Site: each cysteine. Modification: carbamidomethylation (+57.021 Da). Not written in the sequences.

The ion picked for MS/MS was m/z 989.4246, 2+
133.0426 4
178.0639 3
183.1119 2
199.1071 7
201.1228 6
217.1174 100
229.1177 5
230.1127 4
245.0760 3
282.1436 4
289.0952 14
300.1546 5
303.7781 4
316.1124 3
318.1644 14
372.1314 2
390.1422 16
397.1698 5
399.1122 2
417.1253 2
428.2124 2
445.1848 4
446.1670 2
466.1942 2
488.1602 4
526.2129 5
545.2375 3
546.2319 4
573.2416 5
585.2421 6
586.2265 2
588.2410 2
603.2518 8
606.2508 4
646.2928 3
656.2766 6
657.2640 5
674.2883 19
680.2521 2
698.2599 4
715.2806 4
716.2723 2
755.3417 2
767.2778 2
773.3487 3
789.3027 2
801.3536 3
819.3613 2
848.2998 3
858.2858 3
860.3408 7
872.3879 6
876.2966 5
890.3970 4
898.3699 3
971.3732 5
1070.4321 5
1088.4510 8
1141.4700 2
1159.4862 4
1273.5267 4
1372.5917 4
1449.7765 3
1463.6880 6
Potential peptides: {"EVADEGDCLVAGGVCQTPT": "very strong"}
Chemical formula: C79H128N22O33S2
Theoretical neutral mass: 1976.8456 Da
Matched intensity: 72%
Bonds covered: 10 of 18
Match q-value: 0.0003
Protein: Betaine--homocysteine S-methyltransferase 1-like (LOC116294619, A0A6P8HSE7)
Position in protein: 103-121
Order not shown by the fragments: E1-V2, D4-D7, L9-V10, C15-Q16, P18-T19
Explained peaks:
imm. C(cam)	133.0426
y2-H2O	199.1071
a2	201.1228
y2	217.1174
b2	229.1177
int(QT)	230.1127
int(DE)	245.0760
b3-H2O	282.1436
int(CQ)	289.0952
b3	300.1546
int(ADE)	316.1124
y3	318.1644
int(CQT-H2O)	372.1314
int(CQT)	390.1422
b4-H2O	397.1698
int(DEGD)	417.1253
y4-H2O	428.2124
int(GVCQ)	445.1848
int(GDCL)	446.1670
b5-H2O	526.2129
y5-H2O	588.2410
y5	606.2508
b7-H2O	698.2599
b7	716.2723
y8-H2O	801.3536
y8	819.3613
a8	848.2998
b8-H2O	858.2858
y9-H2O	872.3879
b8	876.2966
y9	890.3970
b9-H2O	971.3732
b10-H2O	1070.4321
b10	1088.4510
b11-H2O	1141.4700
b11	1159.4862
b13	1273.5267
b14	1372.5917

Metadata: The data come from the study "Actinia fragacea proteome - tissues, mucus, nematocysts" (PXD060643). Sample organism: Actinia fragacea. Conditions of this sample: extract: SDT buffer protein extract, trypsin digest. Protease for the digest: trypsin. Fragment spectra were generated by HCD and measured on Q Exactive HF.